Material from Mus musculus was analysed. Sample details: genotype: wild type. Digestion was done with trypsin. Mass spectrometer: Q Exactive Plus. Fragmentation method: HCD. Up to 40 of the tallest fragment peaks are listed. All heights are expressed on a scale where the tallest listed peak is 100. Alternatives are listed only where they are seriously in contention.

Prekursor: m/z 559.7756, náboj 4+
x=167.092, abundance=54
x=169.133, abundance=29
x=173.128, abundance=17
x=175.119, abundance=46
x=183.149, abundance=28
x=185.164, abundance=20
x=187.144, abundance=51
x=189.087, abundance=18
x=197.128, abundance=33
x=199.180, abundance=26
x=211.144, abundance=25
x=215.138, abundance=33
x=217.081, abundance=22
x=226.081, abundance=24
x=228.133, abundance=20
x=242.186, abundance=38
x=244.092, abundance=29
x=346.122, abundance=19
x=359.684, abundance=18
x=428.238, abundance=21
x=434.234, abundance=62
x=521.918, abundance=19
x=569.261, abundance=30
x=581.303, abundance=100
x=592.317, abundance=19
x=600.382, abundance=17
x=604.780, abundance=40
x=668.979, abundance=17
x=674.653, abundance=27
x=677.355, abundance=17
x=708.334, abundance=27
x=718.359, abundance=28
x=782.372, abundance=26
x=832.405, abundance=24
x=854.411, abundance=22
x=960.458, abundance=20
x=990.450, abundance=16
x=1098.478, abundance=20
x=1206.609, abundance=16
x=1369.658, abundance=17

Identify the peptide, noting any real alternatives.
ITSEELH[+57.0215]YFVQNHFTSAR
Match probability: 0.85
Close rivals: -

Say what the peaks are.
ion	m/z
y_1	175.12
a_2	187.14
int(TS)	189.09
b_2-H2O	197.13
b_2	215.14
int(SE)	217.08
int(VQ)	228.13
int(SEE)	346.12
y_6++	359.68
y_4	434.23
y_12+++	521.92
y_5	581.30
y_16+++	674.65
y_17+++	708.33
y_6	718.36
y_12++	782.37
y_7	832.41
y_8	960.46
y_10	1206.61
y_11	1369.66

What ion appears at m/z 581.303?
m/z 581.303 corresponds to y_5, i.e. the last 5 residues (FTSAR), charge 1+.